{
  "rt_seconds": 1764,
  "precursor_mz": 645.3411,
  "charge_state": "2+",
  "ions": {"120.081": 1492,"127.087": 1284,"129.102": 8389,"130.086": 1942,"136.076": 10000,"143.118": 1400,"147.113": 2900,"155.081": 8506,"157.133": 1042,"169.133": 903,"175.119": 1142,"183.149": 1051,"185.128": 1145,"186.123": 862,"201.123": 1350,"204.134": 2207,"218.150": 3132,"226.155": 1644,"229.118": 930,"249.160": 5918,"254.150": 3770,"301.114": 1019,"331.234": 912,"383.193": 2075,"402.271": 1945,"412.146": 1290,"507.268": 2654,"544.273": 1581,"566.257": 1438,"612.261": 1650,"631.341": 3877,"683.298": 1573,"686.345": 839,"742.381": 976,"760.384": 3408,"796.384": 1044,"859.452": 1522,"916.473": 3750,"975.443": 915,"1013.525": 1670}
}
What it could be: {"YLPGVEGGDAIAK": "very high, 99%"}
Chemical formula: C58H92N14O19
Error: +1.0 ppm
Explained intensity: 77%
Bonds covered: 9 of 12
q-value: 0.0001
Source protein: Malate dehydrogenase (AA0117_g4160, A0A177DKQ6)
Residues: 258-270
Order taken from the database: Y1-L2, G7-D9
Assignments: 136.076 [imm Y], 155.081 [int. PG], 129.102 [y1-H2O], 249.160 [a2], 631.341 [y7], 254.150 [int. PGV], 916.473 [y10], 760.384 [y8], 218.150 [y2], 147.113 [y1], 507.268 [y11++], 383.193 [int. PGVE], 402.271 [y4], 130.086 [y1-NH3], 1013.525 [y11], 859.452 [y9], 201.123 [y2-NH3], 127.087 [int. PG-CO], 185.128 [int. AI], 157.133 [int. AI-CO], 301.114 [int. GGDA], 229.118 [int. VE], 331.234 [y3]

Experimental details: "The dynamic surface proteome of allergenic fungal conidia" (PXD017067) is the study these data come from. Recorded for this sample: organism: Alternaria alternata; material: resting conidia. Digest: trypsin. Analysis was carried out on Q Exactive.